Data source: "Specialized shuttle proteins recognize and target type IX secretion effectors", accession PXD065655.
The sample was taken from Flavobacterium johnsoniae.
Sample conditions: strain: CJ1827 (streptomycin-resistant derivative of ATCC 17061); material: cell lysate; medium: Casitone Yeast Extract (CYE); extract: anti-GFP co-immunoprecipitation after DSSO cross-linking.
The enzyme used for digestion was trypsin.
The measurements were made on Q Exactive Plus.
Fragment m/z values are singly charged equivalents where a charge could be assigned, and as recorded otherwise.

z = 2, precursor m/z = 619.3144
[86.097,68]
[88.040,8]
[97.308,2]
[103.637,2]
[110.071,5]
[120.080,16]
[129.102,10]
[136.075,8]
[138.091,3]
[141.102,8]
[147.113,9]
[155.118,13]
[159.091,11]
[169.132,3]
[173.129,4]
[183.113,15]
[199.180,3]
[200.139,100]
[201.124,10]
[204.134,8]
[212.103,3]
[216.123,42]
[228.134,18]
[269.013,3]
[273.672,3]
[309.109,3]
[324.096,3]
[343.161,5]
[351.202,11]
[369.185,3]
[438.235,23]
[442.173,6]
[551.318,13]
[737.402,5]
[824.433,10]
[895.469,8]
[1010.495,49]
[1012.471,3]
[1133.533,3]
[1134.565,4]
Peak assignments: 86.10 imm. L/I; 88.04 imm. D; 120.08 imm. F; 129.10 y1-H2O; 147.11 y1; 159.09 imm. W; 173.13 int. LS-CO; 183.11 int. LS-H2O; 200.14 a2; 201.12 int. LS; 204.13 y2; 228.13 b2; 343.16 b3; 351.20 y3; 438.24 y4; 551.32 y5; 737.40 y6; 824.43 y7; 895.47 y8; 1010.50 y9
Candidate peptides:
  NIDASWLSFGK | confident
Elemental formula: C57H84N14O17 | Error: +0.3 ppm | Explained intensity: 77% | Taxon: Flavobacterium johnsoniae | Measured neutral mass: 1236.614 Da | Residues the ladder does not order: N1-I2